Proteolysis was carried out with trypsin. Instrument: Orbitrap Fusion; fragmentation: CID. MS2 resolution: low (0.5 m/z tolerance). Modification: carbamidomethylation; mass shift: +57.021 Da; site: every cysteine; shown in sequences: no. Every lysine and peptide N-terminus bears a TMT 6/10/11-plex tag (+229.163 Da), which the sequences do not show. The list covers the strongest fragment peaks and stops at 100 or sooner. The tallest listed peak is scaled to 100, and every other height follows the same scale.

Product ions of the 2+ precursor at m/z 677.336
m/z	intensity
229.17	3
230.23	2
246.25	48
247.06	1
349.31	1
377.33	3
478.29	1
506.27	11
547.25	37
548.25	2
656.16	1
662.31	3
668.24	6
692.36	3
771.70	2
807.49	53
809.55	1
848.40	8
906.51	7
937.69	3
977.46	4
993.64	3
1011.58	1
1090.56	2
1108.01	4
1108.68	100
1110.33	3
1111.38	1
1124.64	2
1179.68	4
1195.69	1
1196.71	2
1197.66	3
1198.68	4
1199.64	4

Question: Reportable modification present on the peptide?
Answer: No, nothing to report.

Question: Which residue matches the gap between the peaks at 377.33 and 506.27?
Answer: The gap amounts to 128.94; the matching residue is glutamate (E) at residue mass 129.04.

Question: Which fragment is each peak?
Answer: 229.17 (y2-NH3), 246.25 (y2), 349.31 (a1), 377.33 (b1), 506.27 (b2), 547.25 (y5), 548.25 (y5 iso1), 662.31 (y6), 668.24 (parent-H2O²⁺), 692.36 (b3), 807.49 (b4), 848.40 (y7), 906.51 (b5), 977.46 (y8), 993.64 (b6), 1090.56 (b7-H2O), 1108.68 (b7), 1179.68 (b8)

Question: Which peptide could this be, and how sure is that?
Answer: FEWDVSDAR
Confidence: 99%

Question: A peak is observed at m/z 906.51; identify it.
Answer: What appears at m/z 906.51 is b5, namely the first 5 residues (FEWDV), charge 1+.

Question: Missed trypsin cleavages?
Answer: It has none.

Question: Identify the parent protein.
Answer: Elongation factor 2 (PAPYR_8680, A0ABQ8UCI6), residues 683 to 691; the same sequence is also encoded elsewhere (other genes: 1).

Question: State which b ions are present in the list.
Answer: b1, b2, b3, b4, b5, b6, b7 and b8.